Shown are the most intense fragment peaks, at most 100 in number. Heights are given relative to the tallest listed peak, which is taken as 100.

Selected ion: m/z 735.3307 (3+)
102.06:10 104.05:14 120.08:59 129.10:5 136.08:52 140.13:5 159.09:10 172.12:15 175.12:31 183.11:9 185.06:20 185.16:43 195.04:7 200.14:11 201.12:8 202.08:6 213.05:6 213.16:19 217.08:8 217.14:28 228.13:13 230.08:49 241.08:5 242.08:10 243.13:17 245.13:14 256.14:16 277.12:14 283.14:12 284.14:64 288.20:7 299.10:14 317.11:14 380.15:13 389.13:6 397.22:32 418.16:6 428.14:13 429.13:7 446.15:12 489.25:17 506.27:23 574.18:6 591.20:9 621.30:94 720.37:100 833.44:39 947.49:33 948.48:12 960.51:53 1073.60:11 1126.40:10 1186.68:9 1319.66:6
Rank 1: DNSEYFEGSDLNLVDW[Dioxidation]LR [90%]
PTMs: dioxidation on W16 | Formula: C96H138N24O36 | Calculated monoisotopic mass: 2202.9706 Da | Precursor mass error: -0.1 ppm | Share of listed intensity explained: 66% | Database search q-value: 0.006 | Source protein: Uncharacterized ABC transporter ATP-binding protein YkpA (ykpA, O31716) | Observed mass: 2202.970 Da
Marked peaks: 175.12 y1+; 288.20 y2+; 506.27 y3+; 621.30 y4+; 720.37 y5+; 833.44 y6+; 947.49 y7+; 1319.66 y11+; 230.08 b2+; 317.11 b3+; 446.15 b4+; 489.25 y3-NH3+; 213.05 b2-NH3+; 299.10 b3-H2O+; 428.14 b4-H2O+; 429.13 b4-NH3+; 1126.40 b10-H2O+; 202.08 a2+; 418.16 a4+; 185.16 internal LV-CO; 200.14 internal LN-CO; 213.16 internal LV; 217.08 internal SE; 228.13 internal LN; 277.12 internal FE; 380.15 internal SEY; 102.06 imm(E); 120.08 imm(F); 136.08 imm(Y); 159.09 imm(W)

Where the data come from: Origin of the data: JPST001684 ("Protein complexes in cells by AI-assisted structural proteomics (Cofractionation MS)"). The material is from Bacillus subtilis subsp. subtilis str. 168. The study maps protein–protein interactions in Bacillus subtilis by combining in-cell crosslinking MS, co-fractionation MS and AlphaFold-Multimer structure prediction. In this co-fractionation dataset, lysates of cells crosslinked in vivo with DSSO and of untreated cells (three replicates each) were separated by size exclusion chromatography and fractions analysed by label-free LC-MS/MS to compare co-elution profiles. Experimental condition: strain: 168. The proteins had been digested by trypsin. Spectrometer: Q Exactive.